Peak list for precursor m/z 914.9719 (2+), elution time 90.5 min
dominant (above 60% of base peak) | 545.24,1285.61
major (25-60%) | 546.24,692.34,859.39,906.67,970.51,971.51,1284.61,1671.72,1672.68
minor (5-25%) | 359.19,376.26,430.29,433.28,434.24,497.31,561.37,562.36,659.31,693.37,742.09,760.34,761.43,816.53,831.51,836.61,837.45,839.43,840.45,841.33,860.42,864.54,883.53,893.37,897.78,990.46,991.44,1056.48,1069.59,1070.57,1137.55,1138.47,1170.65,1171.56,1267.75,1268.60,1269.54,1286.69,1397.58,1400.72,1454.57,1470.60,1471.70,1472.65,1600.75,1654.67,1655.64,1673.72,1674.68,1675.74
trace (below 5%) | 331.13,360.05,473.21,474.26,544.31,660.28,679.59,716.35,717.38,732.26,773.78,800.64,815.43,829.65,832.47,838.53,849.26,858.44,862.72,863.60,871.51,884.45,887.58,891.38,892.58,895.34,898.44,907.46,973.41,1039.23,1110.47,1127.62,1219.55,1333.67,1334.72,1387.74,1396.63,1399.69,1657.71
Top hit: [TMT6plex]-EADNTVMFMQGK[TMT6plex] (prob. 99%)
Mods: a TMT 6/10/11-plex tag on the N-terminus and a TMT 6/10/11-plex tag on K12
Monoisotopic mass: 1827.9265 Da
Explained intensity: 40%
Cleavages seen: 11 of 11
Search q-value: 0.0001
Peaks accounted for: 545.24 b3, 970.51 y6, 1284.61 y9, 546.24 b3 isotope, 859.39 b6, 692.34 y4, 990.46 b7, 839.43 y5, 561.37 y3, 760.34 b5, 991.44 b7 isotope, 1137.55 b8, 359.19 b1, 433.28 y2, 693.37 y4 isotope, 659.31 b4, 1268.60 b9, 761.43 b5 isotope, 1069.59 y7, 430.29 b2, 1170.65 y8, 562.36 y3 isotope, 1470.60 y11, 376.26 y1, 544.31 y3-NH3, 331.13 a1, 1396.63 b10, 660.28 b4 isotope, 732.26 a5, 1399.69 y10, 360.05 b1 isotope, 973.41 b7-NH3

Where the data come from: Material from Homo sapiens was analysed. Recorded for this sample: run type: fraction series; strain: Jurkat; material: cells; health: T-cell acute lymphoblastic leukemia cell line; time: 4 hours; tmt channels: vehicle (DMSO) x3, ALV1 1 µM, ALV2 1 µM; fraction: 6. Protein digestion was performed with trypsin. Instrument = Orbitrap Fusion Lumos; fragmentation = CID. The fragment scans are low resolution (about ±0.5 m/z).